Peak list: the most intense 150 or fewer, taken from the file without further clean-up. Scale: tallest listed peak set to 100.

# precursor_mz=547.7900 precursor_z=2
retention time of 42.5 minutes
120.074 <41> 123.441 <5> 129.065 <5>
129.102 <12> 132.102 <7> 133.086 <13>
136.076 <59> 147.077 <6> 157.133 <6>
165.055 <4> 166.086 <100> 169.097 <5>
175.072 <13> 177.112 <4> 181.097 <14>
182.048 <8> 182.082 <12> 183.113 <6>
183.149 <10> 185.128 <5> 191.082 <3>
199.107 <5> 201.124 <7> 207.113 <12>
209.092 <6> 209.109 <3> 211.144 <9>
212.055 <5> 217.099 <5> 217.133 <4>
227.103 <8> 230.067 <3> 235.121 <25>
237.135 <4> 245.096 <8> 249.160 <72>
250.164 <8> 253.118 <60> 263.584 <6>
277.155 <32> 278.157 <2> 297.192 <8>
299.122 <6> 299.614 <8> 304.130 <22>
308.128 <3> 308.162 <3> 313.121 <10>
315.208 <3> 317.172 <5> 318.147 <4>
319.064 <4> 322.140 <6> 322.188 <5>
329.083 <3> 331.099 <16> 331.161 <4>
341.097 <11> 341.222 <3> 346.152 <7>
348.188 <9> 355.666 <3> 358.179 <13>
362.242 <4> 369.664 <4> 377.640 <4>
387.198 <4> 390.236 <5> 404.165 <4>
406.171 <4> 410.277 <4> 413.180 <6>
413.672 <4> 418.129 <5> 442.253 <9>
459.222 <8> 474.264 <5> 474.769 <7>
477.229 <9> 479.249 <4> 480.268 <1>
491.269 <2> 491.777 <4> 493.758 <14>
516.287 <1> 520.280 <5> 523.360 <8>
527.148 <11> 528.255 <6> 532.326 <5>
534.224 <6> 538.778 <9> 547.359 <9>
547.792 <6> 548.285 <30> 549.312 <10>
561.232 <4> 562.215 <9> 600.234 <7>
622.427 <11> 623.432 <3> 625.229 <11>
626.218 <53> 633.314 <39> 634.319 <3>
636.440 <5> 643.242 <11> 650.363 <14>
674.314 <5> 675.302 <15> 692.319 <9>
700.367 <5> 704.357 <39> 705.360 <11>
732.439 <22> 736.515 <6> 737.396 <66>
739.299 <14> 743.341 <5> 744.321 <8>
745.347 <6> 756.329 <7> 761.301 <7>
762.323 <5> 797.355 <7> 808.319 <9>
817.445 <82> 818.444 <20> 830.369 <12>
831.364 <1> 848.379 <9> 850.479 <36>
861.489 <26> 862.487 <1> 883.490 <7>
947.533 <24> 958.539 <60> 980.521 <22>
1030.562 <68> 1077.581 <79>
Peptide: M[Oxidation]PLSTQVRF
Reliability: 0.99
Precursor error: +5.9 ppm
Share of listed intensity explained: 17%
Bonds covered: 7 of 8
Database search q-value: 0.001
From protein: Heparin cofactor 2 (SERPIND1, P05546)
Annotated peaks:
| m/z | ion |
|---|---|
| 166.086 | y1 |
| 737.396 | y6 |
| 850.479 | y7 |
| 947.533 | y8 |
| 650.363 | y5 |
| 181.097 | b2-CH4SO |
| 358.179 | b3 |
| 538.778 | parent-H2O++ |
| 245.096 | b2 |
| 547.792 | parent++ |
| 528.255 | b5-H2O |
| 322.188 | y2 |
| 217.099 | a2 |
| 674.314 | b6 |
| 317.172 | y5-NH3++ |

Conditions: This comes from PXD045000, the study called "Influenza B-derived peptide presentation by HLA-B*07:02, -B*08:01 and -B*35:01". The sample was sourced from Homo sapiens. Conditions of this sample: strain: C1R.B*35:01; material: B-lymphoblastoid cells; genotype: transfected with HLA-B*35:01; treatment: uninfected; extract: HLA class I peptides immunopurified with W6/32 antibody; fraction: pool 3. Protease treatment was omitted before the peptides were measured. Mass spectrometer used: Q Exactive.